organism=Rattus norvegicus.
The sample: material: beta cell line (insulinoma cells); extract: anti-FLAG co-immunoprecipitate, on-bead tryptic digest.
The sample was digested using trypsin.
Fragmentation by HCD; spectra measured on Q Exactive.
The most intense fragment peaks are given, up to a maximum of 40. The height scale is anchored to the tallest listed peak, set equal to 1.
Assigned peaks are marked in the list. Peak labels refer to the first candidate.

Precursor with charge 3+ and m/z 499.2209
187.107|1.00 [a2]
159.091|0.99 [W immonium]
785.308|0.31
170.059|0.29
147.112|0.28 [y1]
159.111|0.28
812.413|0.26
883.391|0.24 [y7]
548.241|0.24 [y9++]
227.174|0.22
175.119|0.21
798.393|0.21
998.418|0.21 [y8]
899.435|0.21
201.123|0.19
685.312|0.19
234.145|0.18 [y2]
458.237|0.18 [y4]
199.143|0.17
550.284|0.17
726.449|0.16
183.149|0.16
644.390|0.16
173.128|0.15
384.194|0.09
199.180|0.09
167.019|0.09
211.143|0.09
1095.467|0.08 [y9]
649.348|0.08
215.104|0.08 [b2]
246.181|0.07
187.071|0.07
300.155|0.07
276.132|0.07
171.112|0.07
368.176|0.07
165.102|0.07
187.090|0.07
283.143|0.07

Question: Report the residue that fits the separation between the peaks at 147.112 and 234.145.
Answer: A difference of 87.033 is observed; it matches serine (S), residue mass 87.032.

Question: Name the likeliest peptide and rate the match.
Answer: {"DVWPDDFYSHSK": "very strong, 99%"}

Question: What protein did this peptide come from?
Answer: N-acetylglucosamine-1-phosphotransferase subunits alpha/beta (Gnptab, D3ZKE0), residues 414 to 425 (other genes whose proteins hold it: 1).

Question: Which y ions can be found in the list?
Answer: y1, y2, y4, y7, y8 and y9.

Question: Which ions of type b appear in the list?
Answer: b2.